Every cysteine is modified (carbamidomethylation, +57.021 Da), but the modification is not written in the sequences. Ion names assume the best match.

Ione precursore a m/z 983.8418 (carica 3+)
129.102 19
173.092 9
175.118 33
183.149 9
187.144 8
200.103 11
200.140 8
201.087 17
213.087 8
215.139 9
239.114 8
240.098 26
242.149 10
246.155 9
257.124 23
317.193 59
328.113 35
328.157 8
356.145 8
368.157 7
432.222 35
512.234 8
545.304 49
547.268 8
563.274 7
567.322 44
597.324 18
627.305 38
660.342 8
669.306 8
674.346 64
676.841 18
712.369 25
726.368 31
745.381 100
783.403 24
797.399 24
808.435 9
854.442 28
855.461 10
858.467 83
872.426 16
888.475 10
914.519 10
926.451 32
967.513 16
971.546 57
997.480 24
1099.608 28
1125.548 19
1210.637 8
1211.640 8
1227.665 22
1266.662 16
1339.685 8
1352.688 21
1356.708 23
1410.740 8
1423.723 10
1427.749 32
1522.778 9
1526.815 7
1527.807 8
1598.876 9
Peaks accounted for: 173.092 (EA-CO internal), 175.118 (y1), 200.103 (AQ internal), 201.087 (EA internal), 242.149 (QL internal), 246.155 (y2), 257.124 (QQ internal), 317.193 (y3), 328.157 (AQQ internal), 356.145 (PEE internal), 432.222 (y4), 545.304 (y5), 563.274 (b10++), 597.324 (b5), 627.305 (b11++), 669.306 (PEELEA internal), 674.346 (y6), 676.841 (b12++), 712.369 (b13++), 726.368 (b6), 745.381 (y7), 797.399 (b7), 858.467 (y8), 926.451 (b8), 971.546 (y9), 997.480 (b9), 1099.608 (y10), 1125.548 (b10), 1210.637 (y11-NH3), 1211.640 (y11-NH3 iso1), 1227.665 (y11), 1339.685 (y12-NH3), 1352.688 (b12), 1356.708 (y12), 1410.740 (y13-NH3), 1423.723 (b13), 1427.749 (y13), 1522.778 (b14), 1526.815 (y14), 1527.807 (y14 iso1)
Possible sequences:
- KPEELEAEAQQVAVAEQQLLAELDAAR (confidence 99%)
Modifications: none; Formula: C126H209N35O46; Monoisotopic mass: 2948.5091 Da; Precursor mass error: -1.9 ppm; Bonds covered: 22 of 26; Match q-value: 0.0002; Protein: Chromosome partition protein Smc (smc, P9WGF3)

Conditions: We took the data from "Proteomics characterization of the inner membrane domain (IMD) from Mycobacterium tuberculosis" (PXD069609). The material is from Mycobacterium tuberculosis TBR27. Sample details: material: inner membrane domain fraction; medium: Middlebrook 7H9 with OADC. The protease here was trypsin. The mass spectrometer was Q Exactive.